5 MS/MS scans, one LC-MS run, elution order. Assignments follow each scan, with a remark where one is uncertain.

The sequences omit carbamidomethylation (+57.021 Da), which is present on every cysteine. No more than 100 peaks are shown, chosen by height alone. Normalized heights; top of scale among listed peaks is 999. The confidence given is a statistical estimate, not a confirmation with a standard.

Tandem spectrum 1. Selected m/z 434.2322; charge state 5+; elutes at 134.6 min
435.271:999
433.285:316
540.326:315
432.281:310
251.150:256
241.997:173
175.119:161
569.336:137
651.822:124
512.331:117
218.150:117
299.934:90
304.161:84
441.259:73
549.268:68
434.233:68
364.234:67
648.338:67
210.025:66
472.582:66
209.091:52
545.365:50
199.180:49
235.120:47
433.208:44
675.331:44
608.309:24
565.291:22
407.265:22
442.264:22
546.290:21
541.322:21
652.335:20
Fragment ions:
175.119,y1 +R
304.161,y2 +E
546.290,y4 +LE
675.331,y5 +E
608.309,y9^2
651.822,y10^2 +S
472.582,y11^3 +L
251.150,b2 +LH
364.234,b3 +L
Best match: LHLTQSALSHQFKELEER isolated at M+1, 99%
Theoretical neutral mass: 2165.1229 Da; Bonds covered: 9 of 17; Organism: Pseudomonas putida; Order taken from the database: L1-H2, T4-A7, H10-K13, L15-E16

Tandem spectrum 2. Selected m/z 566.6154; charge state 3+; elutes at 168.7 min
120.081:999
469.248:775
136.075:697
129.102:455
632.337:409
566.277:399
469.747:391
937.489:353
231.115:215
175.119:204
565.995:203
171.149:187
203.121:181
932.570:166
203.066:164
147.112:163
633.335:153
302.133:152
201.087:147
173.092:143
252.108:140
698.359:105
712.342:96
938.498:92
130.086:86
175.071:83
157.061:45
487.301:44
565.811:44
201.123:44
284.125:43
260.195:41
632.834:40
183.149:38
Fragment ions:
175.119,y1 +R
469.248,y3 +FF
712.342,y5 +NE
937.489,y7 +PK
698.359,y11^2
203.066,b2 +SD
302.133,b3 +V
284.125,b3-18
175.071,a2
203.121,VM-28 internal
231.115,VM internal
120.081,imm. F
938.498,y7+i
Best match: SDVMVLDPKNEFFR isolated at M+1, 85%
Theoretical neutral mass: 1695.8290 Da; Bonds covered: 6 of 13; Organism: Pseudomonas putida; Order taken from the database: S1-D2, M4-D7, P8-K9, N10-E11

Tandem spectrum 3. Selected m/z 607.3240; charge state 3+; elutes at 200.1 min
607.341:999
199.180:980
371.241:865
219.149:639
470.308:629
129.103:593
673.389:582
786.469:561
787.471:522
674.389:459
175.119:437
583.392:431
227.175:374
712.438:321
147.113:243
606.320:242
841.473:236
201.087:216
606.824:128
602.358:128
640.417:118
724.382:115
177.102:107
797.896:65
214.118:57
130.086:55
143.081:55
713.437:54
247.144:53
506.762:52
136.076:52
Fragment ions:
175.119,y1 +R
371.241,y3 +PV
470.308,y4 +V
583.392,y5 +I
712.438,y6 +E
841.473,y7 +E
143.081,b2 +AA
214.118,b3 +A
713.437,y6+i
Best match: AAAAQAAGFFAEEIVPVR isolated at M+2, 90%
Theoretical neutral mass: 1816.9472 Da; Bonds covered: 8 of 17; Order taken from the database: A4-A11, P16-V17

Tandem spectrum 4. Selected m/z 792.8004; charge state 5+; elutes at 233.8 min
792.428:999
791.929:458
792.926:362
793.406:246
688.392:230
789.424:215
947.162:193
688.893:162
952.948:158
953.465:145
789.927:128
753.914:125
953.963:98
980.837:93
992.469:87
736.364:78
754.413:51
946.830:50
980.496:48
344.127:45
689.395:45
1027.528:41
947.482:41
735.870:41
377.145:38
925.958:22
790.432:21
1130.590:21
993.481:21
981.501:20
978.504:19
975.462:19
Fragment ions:
736.364,y6
992.469,y8 +QQ
952.948,y16^2
688.392,b13^2
753.914,b14^2 +M
789.424,b15^2 +A
975.462,y8-17
344.127,PMD internal
377.145,FGGD internal
688.893,b13^2+i
689.395,b13^2+2i
754.413,b14^2+i
789.927,b15^2+i
790.432,b15^2+2i
Best match: AKVSLVHIVEPMAMAFGGDVPMDLSQLQQQQFDQAK isolated at M+3, 55%

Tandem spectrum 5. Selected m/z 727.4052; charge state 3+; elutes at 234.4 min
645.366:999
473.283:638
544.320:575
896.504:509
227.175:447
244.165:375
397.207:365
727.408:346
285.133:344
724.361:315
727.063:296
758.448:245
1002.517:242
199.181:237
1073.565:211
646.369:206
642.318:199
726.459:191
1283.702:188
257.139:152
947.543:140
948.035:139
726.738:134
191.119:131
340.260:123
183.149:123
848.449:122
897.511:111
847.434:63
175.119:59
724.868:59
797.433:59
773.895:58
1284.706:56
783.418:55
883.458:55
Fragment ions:
175.119,y1 +R
473.283,y4 +GLQ
544.320,y5 +A
645.366,y6 +T
758.448,y7 +L
1002.517,y9 +DE
1073.565,y10 +A
1283.702,y12 +PL
227.175,b2 +LL
340.260,b3 +L
797.433,b7
896.504,b8 +V
199.181,a2
397.207,PLAD internal
646.369,y6+i
897.511,b8+i
1284.706,y12+i
Best match: LLLVEDNVPLADELTAGLQR isolated at M+1, 99%
Theoretical neutral mass: 2178.1896 Da; Bonds covered: 11 of 19; Organism: Pseudomonas putida; Order taken from the database: V4-N7, P9-L10, D12-E13, G17-Q19

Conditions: Source species: Pseudomonas putida KT2440. Conditions of this sample: strain: PaW85 (KT2440 isogenic); material: whole cells; genotype: wild type; medium: M9 glucose + casamino acids; time: mid-log phase. Protease used: trypsin. Instrument | LTQ Orbitrap XL.